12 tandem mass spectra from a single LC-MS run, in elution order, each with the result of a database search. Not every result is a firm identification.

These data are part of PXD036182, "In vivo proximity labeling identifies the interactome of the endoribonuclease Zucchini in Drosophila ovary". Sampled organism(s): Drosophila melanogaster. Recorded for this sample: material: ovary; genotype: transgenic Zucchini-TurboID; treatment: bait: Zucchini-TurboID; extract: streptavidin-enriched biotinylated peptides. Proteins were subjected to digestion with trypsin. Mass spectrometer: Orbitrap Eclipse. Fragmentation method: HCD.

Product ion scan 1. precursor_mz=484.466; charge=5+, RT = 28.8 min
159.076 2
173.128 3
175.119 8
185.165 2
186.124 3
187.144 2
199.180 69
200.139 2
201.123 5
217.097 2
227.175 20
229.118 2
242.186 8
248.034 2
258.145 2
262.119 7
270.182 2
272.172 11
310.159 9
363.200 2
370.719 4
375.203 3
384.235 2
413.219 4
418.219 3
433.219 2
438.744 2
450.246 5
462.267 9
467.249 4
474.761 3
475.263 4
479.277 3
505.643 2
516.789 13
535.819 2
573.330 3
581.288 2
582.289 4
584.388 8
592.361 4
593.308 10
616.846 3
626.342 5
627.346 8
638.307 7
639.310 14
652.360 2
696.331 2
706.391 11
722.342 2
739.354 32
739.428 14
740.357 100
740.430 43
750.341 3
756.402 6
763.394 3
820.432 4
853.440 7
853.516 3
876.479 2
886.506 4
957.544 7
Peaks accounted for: y2-H2O at 258.145 | y3 at 413.219 | y7++ at 438.744 | y8-H2O++ at 479.277 | y9++ at 516.789 | y10++ at 573.330 | y11++ at 616.846 | y5 at 626.342 | y12++ at 652.360 | y6 at 763.394 | y7 at 876.479 | y8-H2O at 957.544
Peptide candidates:
* [Carbamidomethyl]-ATNWAKLTATASLGVIHRGHEK, 0.30

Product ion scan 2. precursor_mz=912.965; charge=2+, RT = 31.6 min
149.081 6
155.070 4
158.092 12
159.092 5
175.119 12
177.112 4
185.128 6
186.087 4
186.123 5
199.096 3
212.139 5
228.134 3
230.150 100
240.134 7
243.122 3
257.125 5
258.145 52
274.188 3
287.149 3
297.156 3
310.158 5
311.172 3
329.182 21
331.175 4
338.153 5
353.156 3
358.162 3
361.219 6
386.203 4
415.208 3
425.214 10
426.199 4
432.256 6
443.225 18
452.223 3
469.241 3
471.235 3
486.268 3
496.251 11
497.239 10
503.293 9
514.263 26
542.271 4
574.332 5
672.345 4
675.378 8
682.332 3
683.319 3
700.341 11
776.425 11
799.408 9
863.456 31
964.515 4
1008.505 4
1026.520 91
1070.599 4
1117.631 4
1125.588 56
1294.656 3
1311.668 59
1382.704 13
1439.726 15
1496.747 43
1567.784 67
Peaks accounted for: nothing assigned
Peptide candidates: unknown

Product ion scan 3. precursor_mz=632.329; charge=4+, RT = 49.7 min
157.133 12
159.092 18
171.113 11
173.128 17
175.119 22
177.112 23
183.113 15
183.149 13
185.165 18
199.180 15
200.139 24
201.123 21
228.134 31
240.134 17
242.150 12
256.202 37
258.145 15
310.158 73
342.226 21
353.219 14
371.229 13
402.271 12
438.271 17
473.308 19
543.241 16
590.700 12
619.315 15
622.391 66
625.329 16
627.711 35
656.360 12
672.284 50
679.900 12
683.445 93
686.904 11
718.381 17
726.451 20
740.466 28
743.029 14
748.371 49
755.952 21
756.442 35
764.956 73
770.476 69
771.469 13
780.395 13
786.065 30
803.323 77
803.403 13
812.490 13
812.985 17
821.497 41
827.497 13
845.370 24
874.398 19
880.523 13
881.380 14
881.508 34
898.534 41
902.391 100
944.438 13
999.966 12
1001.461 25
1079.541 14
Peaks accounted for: nothing assigned
Peptide candidates: unknown

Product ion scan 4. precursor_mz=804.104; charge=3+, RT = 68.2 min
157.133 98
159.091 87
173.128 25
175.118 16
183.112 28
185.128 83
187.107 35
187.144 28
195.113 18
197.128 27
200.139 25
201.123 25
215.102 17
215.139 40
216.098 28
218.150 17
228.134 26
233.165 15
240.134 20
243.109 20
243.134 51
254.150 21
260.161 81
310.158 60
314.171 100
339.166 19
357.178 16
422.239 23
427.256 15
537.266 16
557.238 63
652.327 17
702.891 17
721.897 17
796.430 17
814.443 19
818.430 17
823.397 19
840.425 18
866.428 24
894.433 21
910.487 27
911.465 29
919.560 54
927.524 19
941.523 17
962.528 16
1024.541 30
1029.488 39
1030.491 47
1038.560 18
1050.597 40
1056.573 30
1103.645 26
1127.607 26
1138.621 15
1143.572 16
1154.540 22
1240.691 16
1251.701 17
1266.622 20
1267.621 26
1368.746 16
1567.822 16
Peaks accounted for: a2 at 157.133 | immonium W at 159.091 | b2 at 185.128 | int NGA at 243.109 | y2-NH3 at 243.134 | y2 at 260.161 | b3 at 314.171 | int ELN-H2O at 339.166 | int ELN at 357.178 | b4 at 427.256 | b6-NH3 at 652.327 | b8-NH3 at 823.397 | b8 at 840.425 | b9-NH3 at 894.433 | b17-H2O++ at 910.487 | b9 at 911.465 | b10 at 1024.541 | y12-H2O at 1368.746
Peptide candidates:
* AIELNQNGAIWKLDLGTLEAIQ, 0.90
Cleavages seen: 7 of 21; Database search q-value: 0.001; Peptide ends: one end was not made by the enzyme

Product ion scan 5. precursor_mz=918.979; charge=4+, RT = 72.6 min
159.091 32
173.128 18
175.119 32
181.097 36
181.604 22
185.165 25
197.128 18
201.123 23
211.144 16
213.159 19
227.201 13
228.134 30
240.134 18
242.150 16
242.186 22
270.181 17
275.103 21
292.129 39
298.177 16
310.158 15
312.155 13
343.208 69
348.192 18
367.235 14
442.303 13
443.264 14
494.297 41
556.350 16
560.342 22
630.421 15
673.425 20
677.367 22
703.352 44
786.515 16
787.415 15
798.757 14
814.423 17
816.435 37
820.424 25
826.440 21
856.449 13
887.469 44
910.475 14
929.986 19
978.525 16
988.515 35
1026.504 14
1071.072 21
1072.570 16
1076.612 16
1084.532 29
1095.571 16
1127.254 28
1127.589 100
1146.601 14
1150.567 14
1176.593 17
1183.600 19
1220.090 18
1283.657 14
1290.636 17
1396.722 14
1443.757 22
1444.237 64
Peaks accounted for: immonium W at 159.091 | a2 at 173.128 | y1 at 175.119 | b2 at 201.123 | b5++ at 270.181 | y3 at 343.208 | b4 at 442.303 | y7 at 826.440 | b18++ at 978.525 | y9 at 1084.532 | y10 at 1183.600
Peptide candidates:
* SIKIPGIRGFSWSPTDNVIAYWVEEQNQIPAR as its M+1 isotope, 0.60
* SIKIPGIRGFSWSPTDN[Deamidated]VIAYWVEEQNQIPAR, 0.30

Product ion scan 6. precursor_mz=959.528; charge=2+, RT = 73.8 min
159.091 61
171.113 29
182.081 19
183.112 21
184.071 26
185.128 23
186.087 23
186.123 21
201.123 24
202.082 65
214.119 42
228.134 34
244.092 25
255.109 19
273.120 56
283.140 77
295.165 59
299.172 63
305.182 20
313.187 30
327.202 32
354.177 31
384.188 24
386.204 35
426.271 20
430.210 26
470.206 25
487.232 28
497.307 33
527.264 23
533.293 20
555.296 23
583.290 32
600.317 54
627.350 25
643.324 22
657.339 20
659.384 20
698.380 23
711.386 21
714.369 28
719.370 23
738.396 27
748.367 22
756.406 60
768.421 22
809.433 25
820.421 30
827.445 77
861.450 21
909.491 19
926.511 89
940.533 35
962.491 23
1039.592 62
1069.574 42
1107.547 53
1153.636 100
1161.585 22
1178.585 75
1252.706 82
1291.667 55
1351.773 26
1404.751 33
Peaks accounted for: b2 at 171.113 | y1 at 182.081 | int NS-H2O at 184.071 | int AL at 185.128 | int GQ at 186.087 | int VN-CO at 186.123 | int NS at 202.082 | int VN at 214.119 | int GLG at 228.134 | int NSA-H2O at 255.109 | int NSA at 273.120 | y2 at 295.165 | b3 at 299.172 | int VVN at 313.187 | int GLGV at 327.202 | int NSAL at 386.204 | b4 at 430.210 | b5-NH3 at 470.206 | b5 at 487.232 | b6-NH3 at 583.290 | b6 at 600.317 | b7 at 657.339 | b8-H2O at 738.396 | b8 at 756.406 | b9-H2O at 809.433 | b9 at 827.445 | y9-H2O at 861.450 | b10-NH3 at 909.491 | b10 at 926.511 | b11 at 1039.592 | b13 at 1153.636 | b14 at 1252.706 | b15 at 1351.773
Peptide candidates:
* IGQMGLGVAVLGGVVNSALY, 0.99
Cleavages seen: 15 of 19; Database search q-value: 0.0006; Peptide ends: one end was not made by the enzyme

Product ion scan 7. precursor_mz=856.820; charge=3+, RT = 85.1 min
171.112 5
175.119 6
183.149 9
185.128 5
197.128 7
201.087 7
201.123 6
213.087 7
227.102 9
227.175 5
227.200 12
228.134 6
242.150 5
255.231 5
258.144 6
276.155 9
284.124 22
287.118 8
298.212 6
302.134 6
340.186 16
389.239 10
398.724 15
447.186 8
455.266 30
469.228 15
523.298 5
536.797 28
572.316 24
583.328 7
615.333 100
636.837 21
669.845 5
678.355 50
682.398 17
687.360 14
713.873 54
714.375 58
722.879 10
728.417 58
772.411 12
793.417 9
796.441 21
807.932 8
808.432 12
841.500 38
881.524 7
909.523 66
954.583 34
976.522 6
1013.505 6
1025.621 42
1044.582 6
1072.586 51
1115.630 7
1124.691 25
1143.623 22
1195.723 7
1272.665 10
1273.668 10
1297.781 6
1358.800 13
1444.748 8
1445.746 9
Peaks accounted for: nothing assigned
Peptide candidates: not identified

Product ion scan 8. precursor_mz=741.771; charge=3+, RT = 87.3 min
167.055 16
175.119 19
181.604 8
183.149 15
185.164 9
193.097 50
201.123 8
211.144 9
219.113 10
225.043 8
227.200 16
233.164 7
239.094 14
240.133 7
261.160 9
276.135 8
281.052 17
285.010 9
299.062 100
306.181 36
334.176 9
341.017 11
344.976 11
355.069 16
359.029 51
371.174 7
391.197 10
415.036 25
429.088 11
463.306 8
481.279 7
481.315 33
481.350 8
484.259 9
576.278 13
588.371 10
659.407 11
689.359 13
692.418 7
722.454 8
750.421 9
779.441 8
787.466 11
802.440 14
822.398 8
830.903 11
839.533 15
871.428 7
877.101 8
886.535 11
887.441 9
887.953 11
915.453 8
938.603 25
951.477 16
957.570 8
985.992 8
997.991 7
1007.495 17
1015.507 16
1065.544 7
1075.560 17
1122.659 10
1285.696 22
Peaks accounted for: y4 at 576.278 | y5 at 689.359 | b6-H2O at 722.454 | y6 at 802.440 | b7 at 839.533 | b8 at 938.603 | y8 at 1075.560 | y10 at 1285.696
Peptide candidates:
* K[Carbamidomethyl]LQLLSVVPIC[Carbamidomethyl]LIIWDQK, 0.15
* [Carbamidomethyl]-KLQLLSVVPIC[Carbamidomethyl]LIIWDQK, 0.10

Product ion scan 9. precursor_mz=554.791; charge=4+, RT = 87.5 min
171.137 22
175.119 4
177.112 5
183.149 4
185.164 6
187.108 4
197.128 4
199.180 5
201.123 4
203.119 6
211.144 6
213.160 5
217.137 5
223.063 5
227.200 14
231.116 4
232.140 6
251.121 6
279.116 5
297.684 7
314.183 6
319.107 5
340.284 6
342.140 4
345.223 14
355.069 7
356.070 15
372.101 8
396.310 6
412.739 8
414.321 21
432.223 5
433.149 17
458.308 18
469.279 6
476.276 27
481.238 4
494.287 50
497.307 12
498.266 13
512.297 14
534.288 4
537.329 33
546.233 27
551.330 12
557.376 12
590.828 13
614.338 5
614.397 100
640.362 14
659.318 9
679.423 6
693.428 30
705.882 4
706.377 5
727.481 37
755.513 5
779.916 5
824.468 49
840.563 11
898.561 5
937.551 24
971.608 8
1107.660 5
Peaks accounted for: b2 at 319.107 | b3 at 433.149 | y9++ at 534.288 | b4 at 546.233 | y5 at 551.330 | y10++ at 590.828 | y11++ at 640.362 | b5 at 659.318 | y6 at 679.423 | y12++ at 705.882 | y12++ isotope at 706.377
Peptide candidates:
* [Carbamidomethyl]-TC[Carbamidomethyl]NLIFMVLDC[Carbamidomethyl]LKPLGHK, 0.40

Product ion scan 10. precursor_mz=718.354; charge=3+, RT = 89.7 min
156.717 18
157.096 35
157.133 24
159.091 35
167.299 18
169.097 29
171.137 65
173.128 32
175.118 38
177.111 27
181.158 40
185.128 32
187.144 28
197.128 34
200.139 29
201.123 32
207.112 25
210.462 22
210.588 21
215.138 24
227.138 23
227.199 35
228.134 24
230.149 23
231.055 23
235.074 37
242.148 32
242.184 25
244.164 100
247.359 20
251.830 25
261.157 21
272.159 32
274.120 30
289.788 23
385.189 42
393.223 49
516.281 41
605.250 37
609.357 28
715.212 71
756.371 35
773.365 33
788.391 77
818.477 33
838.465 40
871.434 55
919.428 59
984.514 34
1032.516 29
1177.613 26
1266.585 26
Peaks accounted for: y2-NH3 at 227.138 | y2 at 244.164 | b2 at 272.159 | b3-H2O at 385.189 | b4 at 516.281 | y6 at 756.371 | b7 at 788.391 | y7 at 919.428 | y8 at 1032.516 | y10 at 1266.585
Peptide candidates:
* [Carbamidomethyl]-ITMLSQGVSM[Oxidation]LYSFFMPK, 0.35

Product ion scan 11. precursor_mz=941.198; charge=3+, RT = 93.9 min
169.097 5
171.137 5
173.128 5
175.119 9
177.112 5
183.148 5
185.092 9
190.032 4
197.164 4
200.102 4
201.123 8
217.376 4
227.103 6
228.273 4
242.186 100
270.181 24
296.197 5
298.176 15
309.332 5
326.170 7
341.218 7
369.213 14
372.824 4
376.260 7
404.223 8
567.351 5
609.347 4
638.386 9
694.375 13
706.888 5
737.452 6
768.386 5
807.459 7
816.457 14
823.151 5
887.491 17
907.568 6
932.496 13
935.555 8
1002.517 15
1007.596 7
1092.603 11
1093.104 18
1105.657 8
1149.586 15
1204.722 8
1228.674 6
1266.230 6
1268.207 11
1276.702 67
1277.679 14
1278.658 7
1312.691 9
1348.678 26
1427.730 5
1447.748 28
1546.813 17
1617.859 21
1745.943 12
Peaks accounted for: int AP at 169.097 | int SI-CO at 173.128 | y1 at 175.119 | int PS at 185.092 | int AQ at 200.102 | int SI at 201.123 | int PE at 227.103 | a2 at 242.186 | b2 at 270.181 | int LPS at 298.176 | int PEV at 326.170 | int AVVA at 341.218 | int PSIA at 369.213 | y3 at 404.223 | b5 at 567.351 | b6 at 638.386 | b14++ at 737.452 | y7 at 816.457 | y8 at 887.491 | y9 at 1002.517 | y20++ at 1092.603 | y20++ isotope at 1093.104 | y10 at 1149.586 | b11 at 1204.722 | y24++ at 1276.702 | y12 at 1348.678 | y13 at 1447.748 | y14 at 1546.813 | y15 at 1617.859 | y16 at 1745.943
Peptide candidates:
* [Carbamidomethyl]-VLPSIAPEVLKAVVAQFDAGELITQR, 0.65

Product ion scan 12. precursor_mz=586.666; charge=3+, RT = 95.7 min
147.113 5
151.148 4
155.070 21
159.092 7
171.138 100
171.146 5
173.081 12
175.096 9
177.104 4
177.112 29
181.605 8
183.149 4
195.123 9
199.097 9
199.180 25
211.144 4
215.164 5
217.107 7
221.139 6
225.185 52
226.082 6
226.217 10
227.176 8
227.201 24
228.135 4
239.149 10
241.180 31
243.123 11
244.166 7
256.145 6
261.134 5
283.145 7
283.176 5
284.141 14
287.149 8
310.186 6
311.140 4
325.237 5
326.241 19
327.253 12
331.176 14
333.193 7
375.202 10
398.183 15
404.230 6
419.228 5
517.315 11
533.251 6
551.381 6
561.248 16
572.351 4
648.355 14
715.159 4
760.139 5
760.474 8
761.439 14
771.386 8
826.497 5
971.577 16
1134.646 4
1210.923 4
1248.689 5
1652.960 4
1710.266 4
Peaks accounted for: y1 at 147.113 | immonium W at 159.092 | a2 at 199.180 | b2 at 227.176 | y2 at 333.193 | y3 at 404.230 | y4 at 517.315 | y5 at 648.355 | y6 at 761.439 | y8 at 971.577 | y9 at 1134.646 | y10 at 1248.689
Peptide candidates:
* IIPWNYPLLMLAWK, 0.99
Cleavages seen: 10 of 13; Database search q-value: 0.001; Peptide ends: one end was not made by the enzyme